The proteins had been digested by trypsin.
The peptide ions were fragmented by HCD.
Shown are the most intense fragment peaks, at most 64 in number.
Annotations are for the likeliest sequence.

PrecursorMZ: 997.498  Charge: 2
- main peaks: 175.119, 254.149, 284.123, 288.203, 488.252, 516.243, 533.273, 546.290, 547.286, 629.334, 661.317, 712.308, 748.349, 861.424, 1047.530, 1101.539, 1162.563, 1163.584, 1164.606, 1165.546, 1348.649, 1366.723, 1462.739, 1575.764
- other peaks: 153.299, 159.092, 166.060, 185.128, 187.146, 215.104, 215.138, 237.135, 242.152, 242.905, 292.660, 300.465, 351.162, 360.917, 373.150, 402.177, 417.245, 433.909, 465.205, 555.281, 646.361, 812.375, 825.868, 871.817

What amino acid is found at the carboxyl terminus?
Arginine [R].

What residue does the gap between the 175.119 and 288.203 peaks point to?
The spacing comes out at 113.084. That corresponds to leucine or isoleucine (L/I), residue mass 113.084.

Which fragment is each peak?
mz,ion
175.119,y1 +R
288.203,y2 +I
417.245,y3 +E
546.290,y4 +E
661.317,y5 +N[+0.9840]
748.349,y6 +S
861.424,y7 +L
1047.530,y9 +SV
1162.563,y10 +D
1348.649,y11 +W
1575.764,y13 +NI
215.138,b2 +LT
533.273,b5 +GFN
646.361,b6 +I
254.149,b3-H2O
516.243,b5-NH3
629.334,b6-NH3
187.146,a2
159.092,immonium W

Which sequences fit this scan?
1. LTGFNIWDSVLSN[+0.9840]EEIR - 0.99

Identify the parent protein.
Pentraxin-related protein PTX3 (PTX3, P26022), residues 333 to 349.

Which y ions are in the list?
y1, y2, y3, y4, y5, y6, y7, y9, y10, y11 and y13.

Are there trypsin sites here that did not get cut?
Missed sites: 0.

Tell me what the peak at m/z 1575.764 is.
That peak, m/z 1575.764, is y13: the last 13 residues (NIWDSVLSNEEIR), charge 1+.